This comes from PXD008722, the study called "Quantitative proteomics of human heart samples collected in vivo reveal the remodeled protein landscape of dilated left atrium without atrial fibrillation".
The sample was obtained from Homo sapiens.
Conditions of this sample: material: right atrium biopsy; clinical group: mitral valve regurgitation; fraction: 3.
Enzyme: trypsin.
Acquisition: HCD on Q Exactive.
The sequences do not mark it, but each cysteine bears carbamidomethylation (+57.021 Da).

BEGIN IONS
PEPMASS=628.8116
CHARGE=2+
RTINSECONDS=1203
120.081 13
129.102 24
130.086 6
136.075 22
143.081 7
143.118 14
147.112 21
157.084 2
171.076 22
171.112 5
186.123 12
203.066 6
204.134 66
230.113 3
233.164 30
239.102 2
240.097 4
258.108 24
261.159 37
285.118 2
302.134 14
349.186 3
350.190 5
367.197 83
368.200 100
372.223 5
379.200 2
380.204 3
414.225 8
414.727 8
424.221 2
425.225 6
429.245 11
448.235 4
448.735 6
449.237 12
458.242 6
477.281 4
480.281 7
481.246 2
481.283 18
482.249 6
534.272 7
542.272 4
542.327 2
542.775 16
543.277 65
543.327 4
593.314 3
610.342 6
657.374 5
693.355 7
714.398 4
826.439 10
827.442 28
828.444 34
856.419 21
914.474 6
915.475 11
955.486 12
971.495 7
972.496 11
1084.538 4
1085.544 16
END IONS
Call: SDVVYTDW(+15.99)KK
Est. probability: 35%
Peak annotations:
- y1-H2O, 129.102
- imm(Y), 136.075
- y6, 856.419
- y1, 147.112
- b3, 302.134
- y7, 955.486
- y5, 693.355
- y1-NH3, 130.086
- b2, 203.066
- y3, 477.281